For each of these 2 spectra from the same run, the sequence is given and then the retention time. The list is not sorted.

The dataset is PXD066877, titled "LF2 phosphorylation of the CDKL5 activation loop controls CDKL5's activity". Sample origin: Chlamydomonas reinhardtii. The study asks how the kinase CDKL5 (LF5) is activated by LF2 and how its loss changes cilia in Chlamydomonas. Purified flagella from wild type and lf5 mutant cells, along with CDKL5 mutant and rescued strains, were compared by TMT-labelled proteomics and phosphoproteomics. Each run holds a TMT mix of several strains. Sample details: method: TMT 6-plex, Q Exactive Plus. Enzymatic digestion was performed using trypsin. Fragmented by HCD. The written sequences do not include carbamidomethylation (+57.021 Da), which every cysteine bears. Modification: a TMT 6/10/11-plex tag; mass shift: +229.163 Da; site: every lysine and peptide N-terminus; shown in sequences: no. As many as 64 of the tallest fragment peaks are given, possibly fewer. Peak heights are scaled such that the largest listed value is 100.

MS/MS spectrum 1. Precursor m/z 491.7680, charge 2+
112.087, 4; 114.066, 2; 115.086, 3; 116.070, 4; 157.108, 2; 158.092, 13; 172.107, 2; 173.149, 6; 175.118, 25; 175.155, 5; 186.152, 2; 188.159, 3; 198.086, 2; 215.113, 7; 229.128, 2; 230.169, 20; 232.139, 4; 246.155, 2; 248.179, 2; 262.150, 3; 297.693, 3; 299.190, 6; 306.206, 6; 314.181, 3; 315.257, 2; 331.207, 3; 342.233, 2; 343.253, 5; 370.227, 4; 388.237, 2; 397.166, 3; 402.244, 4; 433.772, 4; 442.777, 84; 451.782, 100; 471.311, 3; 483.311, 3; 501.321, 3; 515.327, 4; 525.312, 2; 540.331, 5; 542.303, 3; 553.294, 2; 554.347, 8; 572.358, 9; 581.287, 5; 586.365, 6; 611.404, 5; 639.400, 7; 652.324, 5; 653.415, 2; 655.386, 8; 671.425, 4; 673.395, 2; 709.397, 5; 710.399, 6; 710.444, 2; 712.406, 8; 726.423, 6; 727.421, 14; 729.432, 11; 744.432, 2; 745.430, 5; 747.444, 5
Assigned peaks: imm. R-17 (112.087); y1-18 (157.108); y1-17 (158.092); y1 (175.118); y2-17 (215.113); cleaved tag (230.169); y2 (232.139); y3-17 (314.181); y3 (331.207); b2-98 (370.227); b1 (397.166); y4 (402.244); precursor-98(2+) (442.777); b3-98 (483.311); y5 (515.327); a3 (553.294); b4-98 (554.347); b3 (581.287); y6 (586.365); b4 (652.324); b5-98 (653.415)
Sequence: S(+79.97)ALAVGR, firm, 99%
Eluted at 111.3 min

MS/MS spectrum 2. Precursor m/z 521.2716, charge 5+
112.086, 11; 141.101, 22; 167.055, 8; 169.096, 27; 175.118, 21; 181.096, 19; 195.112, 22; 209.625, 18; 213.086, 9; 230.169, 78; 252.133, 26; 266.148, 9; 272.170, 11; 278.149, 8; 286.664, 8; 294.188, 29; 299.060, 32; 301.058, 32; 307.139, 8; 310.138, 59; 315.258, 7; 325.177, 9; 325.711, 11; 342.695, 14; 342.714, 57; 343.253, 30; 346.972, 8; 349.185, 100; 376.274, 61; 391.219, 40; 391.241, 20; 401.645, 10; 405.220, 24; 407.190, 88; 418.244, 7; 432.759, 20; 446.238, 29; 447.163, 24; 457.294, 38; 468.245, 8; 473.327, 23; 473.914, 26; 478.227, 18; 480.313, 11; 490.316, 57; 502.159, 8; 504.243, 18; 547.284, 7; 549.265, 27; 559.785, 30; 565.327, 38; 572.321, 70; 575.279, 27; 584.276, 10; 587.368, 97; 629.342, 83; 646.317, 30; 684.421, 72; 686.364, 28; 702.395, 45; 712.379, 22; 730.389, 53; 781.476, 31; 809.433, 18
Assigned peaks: int PA-28 (141.101); int PA (169.096); int PP (195.112); int PD (213.086); cleaved tag (230.169); int APP (266.148); y3(2+) (294.188); int PPD (310.138); a1 (315.258); y4(2+) (342.714); b1 (343.253); y1 (376.274); y5(2+) (391.241); int PPPD (407.190); y6-98(2+) (432.759); int PPAT(+79.97) (447.163); b2 (457.294); int PPDPA (478.227); y2 (490.316); int PPPDP (504.243); int PPDPAA (549.265); y9-98(2+) (565.327); b3 (572.321); int PPPDPA (575.279); y3 (587.368); b4 (629.342); y4 (684.421); a5 (702.395); b5-18 (712.379); b5 (730.389); y5 (781.476); b6-18 (809.433)
Sequence: LNDGTPPPDPAAPPAT(+79.97)PPPNK, good, 90% or LNDGT(+79.97)PPPDPAAPPATPPPNK, speculative, 5%
Positional isomers that this scan does not fully resolve.
Eluted at 168.7 min